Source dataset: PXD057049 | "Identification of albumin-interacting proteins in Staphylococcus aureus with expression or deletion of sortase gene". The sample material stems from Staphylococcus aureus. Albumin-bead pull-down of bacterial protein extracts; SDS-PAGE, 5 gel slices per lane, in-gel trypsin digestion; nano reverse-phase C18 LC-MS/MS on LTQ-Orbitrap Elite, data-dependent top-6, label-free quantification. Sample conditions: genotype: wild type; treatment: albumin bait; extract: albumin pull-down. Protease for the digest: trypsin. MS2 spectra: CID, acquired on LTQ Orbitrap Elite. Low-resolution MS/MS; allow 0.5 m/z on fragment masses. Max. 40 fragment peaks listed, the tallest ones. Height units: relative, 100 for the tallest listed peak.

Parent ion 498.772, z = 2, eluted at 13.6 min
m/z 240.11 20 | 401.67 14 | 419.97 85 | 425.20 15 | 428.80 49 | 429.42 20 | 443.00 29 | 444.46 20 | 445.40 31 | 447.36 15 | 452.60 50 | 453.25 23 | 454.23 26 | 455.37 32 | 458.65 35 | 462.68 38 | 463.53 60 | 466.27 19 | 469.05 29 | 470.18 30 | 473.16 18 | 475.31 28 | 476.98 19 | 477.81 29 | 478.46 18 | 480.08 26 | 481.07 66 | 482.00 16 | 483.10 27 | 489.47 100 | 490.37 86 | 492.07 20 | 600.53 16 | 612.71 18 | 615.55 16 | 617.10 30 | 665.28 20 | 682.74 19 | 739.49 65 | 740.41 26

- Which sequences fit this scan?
  ASVYEKTAK 98%

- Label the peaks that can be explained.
  y4 = 447.36, y6 = 739.49, y7++ = 419.97, y8++ = 463.53, b3-H2O = 240.11, precursor-H2O++ = 489.47, y6 isotope = 740.41

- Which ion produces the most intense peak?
  That's precursor-H2O++ at m/z 489.47, in other words the whole peptide after loss of water.

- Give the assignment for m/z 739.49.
  m/z 739.49 is labelled y6, which refers to the last 6 residues (YEKTAK), charge 1+.

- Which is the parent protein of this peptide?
  Bifunctional autolysin (atl, P0C5Z8), residues 802 to 810; the same sequence is also encoded elsewhere (other genes: 17).